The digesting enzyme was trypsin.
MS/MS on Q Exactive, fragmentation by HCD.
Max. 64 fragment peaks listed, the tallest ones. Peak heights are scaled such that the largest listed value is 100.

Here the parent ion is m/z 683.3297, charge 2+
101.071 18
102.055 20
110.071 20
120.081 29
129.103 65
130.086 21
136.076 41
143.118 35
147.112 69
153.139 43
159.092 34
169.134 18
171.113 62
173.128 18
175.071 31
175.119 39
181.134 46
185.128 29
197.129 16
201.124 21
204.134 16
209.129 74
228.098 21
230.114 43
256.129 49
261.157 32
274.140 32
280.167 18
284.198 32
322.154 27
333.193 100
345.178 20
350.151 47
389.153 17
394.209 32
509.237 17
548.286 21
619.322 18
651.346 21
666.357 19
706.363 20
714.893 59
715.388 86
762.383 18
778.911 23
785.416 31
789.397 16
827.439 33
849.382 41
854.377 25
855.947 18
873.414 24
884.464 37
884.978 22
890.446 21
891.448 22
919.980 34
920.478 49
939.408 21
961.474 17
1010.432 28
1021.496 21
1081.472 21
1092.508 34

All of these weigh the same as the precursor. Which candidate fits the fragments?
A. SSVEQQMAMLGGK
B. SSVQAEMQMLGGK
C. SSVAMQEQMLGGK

The answer is C. In terms of matched b and y ions, the counts are 6 for A, 6 for B and 10 for C.

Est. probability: 0.99
Ions assigned:
147.11 y1
204.13 y2
261.16 y3
762.38 y7
890.45 y8
1021.50 y9
1092.51 y10
175.07 b2
274.14 b3
345.18 b4
129.10 y1-18
130.09 y1-17
873.41 y8-17
256.13 b3-18
101.07 Q immonium
102.06 E immonium
891.45 y8 isotope